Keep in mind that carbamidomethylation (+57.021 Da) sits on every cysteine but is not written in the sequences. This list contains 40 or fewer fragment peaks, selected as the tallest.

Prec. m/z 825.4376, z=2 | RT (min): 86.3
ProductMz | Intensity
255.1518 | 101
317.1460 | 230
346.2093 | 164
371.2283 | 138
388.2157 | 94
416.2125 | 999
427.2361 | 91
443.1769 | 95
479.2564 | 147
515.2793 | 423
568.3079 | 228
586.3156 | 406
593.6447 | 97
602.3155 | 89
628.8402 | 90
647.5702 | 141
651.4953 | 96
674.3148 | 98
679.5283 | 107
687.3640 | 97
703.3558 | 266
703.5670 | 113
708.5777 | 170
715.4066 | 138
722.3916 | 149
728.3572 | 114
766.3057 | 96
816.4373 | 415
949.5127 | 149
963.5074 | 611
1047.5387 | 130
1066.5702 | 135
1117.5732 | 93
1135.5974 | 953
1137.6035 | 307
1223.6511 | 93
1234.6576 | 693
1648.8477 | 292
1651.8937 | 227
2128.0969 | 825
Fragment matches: {"y3 +AQK": 346.2093, "y6 +DEL": 703.3558, "y7 +L": 816.4373, "y8 +F": 963.5074, "y10 +AT": 1135.5974, "y10^2+": 568.3079, "y11 +V": 1234.6576, "b3 +TSQ": 317.1460, "b4 +V": 416.2125, "b5 +V": 515.2793, "b6 +A": 586.3156, "b7 +T": 687.3640, "y9-NH3": 1047.5387, "y10-H2O": 1117.5732, "y13-H2O^2+": 722.3916, "a4": 388.2157, "VVAT internal": 371.2283}
Assignment: TSQVVATFLDELAQK
Estimated probability: 99%
PTMs: none | Molecular formula: C73H120N18O25 | Calculated mass: 1648.8672 Da | Source protein: Thimet oligopeptidase (THOP1, Q1JPJ8) | Residues: 287-301 | Protein's organism: Bos taurus | Measured neutral mass: 1648.861 Da | Stretches of unproven order: T1-Q3, D10-L12, A13-K15

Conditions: The sample analysed here came from Bos taurus. Sample conditions: material: pool of 4 embryos; time: 8-12 cell stage. The sample was digested using trypsin. Mass spectrometer used: timsTOF.